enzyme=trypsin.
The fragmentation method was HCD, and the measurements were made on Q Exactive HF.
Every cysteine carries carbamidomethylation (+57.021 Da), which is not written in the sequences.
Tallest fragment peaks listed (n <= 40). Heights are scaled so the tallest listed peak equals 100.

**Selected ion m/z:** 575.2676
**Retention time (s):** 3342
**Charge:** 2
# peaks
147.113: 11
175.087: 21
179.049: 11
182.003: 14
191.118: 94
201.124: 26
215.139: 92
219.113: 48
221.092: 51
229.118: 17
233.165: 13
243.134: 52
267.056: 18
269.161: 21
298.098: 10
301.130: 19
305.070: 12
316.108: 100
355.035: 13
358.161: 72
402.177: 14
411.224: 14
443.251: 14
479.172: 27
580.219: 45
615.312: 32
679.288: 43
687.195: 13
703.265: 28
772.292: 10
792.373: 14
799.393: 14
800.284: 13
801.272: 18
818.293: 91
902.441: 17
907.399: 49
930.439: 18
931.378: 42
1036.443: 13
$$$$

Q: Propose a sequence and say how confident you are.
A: LEDIVTYHC (confidence 99%)

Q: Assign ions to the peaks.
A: y1 at 179.049, int VT at 201.124, a2 at 215.139, int DI at 229.118, b2 at 243.134, y2-H2O at 298.098, int YH at 301.130, y2 at 316.108, b3 at 358.161, int TYH at 402.177, y3 at 479.172, y4 at 580.219, y5 at 679.288, y6 at 792.373, y7 at 907.399, y8 at 1036.443

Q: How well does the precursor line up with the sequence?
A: We calculate m/z 575.2659, so the error is +3.0 ppm.